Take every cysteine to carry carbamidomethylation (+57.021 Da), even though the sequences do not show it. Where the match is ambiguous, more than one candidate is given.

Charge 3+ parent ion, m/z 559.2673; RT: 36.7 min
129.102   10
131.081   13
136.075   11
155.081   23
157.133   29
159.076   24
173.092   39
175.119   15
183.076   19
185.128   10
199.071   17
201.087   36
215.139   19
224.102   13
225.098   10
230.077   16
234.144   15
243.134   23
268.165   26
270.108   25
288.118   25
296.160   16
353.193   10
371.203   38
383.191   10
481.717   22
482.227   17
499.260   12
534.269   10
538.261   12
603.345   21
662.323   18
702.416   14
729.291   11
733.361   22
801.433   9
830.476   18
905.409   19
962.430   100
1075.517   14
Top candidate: EAIESAIGGN(deam)AYQHSK, 95%
Modifications: deamidation on N10
Calculated mass: 1674.7849 Da
Mass error: -2.9 ppm
Cleavages seen: 9 of 15
Residues whose order the peaks leave open: E1-A2, I3-A6, G9-N10, S15-K16
Matched peaks: 234.144: y2, 371.203: y3, 499.260: y4, 662.323: y5, 733.361: y6, 905.409: y8, 962.430: y9, 481.717: y9++, 1075.517: y10, 538.261: y10++, 201.087: b2, 129.102: y1-H2O, 353.193: y3-H2O, 183.076: b2-H2O, 296.160: b3-H2O, 173.092: a2, 131.081: internal SA-CO, 157.133: internal AI-CO, 159.076: internal SA, 185.128: internal AI, 215.139: internal IE-CO, 225.098: internal HS, 230.077: internal GGN(deam), 243.134: internal IE, 270.108: internal ESA-H2O, 288.118: internal ESA, 136.075: imm. Y

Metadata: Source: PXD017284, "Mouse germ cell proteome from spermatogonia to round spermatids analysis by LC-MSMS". Origin (species): Mus musculus. Sample details: material: male germ cells; time: round spermatids; fraction: fraction 1. Protein digestion was performed with trypsin. Fragmentation by HCD; spectra measured on Q Exactive HF.